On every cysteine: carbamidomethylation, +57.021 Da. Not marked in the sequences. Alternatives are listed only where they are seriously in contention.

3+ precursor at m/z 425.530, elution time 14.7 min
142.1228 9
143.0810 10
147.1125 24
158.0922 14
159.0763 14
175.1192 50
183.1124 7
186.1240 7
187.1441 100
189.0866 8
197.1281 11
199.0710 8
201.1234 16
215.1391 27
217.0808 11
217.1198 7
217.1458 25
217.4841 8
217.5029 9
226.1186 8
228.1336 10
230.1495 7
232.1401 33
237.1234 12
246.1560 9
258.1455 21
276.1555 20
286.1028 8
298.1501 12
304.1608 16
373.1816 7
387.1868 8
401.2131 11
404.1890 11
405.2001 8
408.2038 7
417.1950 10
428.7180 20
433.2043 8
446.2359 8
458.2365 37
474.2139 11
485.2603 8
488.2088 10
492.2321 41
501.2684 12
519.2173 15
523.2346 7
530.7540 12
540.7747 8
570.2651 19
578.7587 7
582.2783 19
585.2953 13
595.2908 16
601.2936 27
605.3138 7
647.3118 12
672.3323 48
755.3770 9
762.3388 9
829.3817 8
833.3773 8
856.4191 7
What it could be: {"TQDTSFHGPER": 0.99}
Monoisotopic mass: 1273.5687 Da; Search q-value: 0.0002; Species: Bos taurus; Observed mass: 1273.568 Da; Order not fixed by the main ion series: T1-Q2, D3-T4, S5-F6
Ions assigned:
  158.0922 y1-17
  175.1192 y1
  298.1501 y5^2
  304.1608 y2
  401.2131 y3
  458.2365 y4
  523.2346 y9^2
  578.7587 y10-17^2
  595.2908 y5
  829.3817 y7
Probable second peptide in the scan: TIINADKDGDGR, 3+, precursor 425.55. Ions: b2 215.1391, y2 232.1401, y4 404.1890, y5 519.2173, y6 647.3118, y7 762.3388, y8 833.3773

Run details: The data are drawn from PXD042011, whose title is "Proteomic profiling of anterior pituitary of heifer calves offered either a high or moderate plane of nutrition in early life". Derived from Bos taurus. The sample: material: anterior pituitary; treatment: high plane of nutrition; time: 21 weeks of age. The digesting enzyme was trypsin. Mass spectrometer: Q Exactive HF. Fragmentation method: HCD.